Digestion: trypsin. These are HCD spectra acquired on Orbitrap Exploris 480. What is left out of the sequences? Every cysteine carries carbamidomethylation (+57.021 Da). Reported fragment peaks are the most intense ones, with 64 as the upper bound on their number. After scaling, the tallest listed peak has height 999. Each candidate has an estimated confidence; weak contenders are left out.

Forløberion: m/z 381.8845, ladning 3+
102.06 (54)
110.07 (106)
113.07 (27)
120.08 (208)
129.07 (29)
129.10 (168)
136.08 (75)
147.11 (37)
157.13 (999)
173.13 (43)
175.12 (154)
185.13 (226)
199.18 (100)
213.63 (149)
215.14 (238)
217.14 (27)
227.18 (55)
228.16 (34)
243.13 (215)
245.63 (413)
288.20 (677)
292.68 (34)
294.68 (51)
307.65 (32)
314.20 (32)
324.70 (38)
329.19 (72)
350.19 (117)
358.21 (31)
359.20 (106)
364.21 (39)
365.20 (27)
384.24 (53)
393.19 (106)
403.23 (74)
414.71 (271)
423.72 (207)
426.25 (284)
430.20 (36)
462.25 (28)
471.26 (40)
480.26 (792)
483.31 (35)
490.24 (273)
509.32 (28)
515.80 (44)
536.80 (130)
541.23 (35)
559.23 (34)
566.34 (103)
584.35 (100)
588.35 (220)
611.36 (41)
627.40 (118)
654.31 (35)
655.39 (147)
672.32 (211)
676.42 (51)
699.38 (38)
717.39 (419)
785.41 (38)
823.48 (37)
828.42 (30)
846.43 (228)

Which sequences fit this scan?
ALLEEGKDIR
Assignment confidence: firm

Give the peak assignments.
| m/z | ion |
|---|---|
| 175.12 | y1 |
| 288.20 | y2 |
| 403.23 | y3 |
| 588.35 | y5 |
| 294.68 | y5^2+ |
| 717.39 | y6 |
| 359.20 | y6^2+ |
| 846.43 | y7 |
| 423.72 | y7^2+ |
| 480.26 | y8^2+ |
| 536.80 | y9^2+ |
| 358.21 | y9^3+ |
| 185.13 | b2 |
| 699.38 | y6-18 |
| 350.19 | y6-18^2+ |
| 828.42 | y7-18 |
| 414.71 | y7-18^2+ |
| 157.13 | a2 |
| 199.18 | int(LL-28) |
| 215.14 | int(LE-28) |
| 227.18 | int(LL) |
| 243.13 | int(LE) |
| 430.20 | int(EGKD) |
| 102.06 | Imm-E |
Another precursor seems to contribute: GGLRVTAPAM(ox)R, 3+, precursor 382.21. Ions: b4 384.24, y3 393.19, b5 483.31, y4 490.24, b6 584.35, b7 655.39, b9 823.48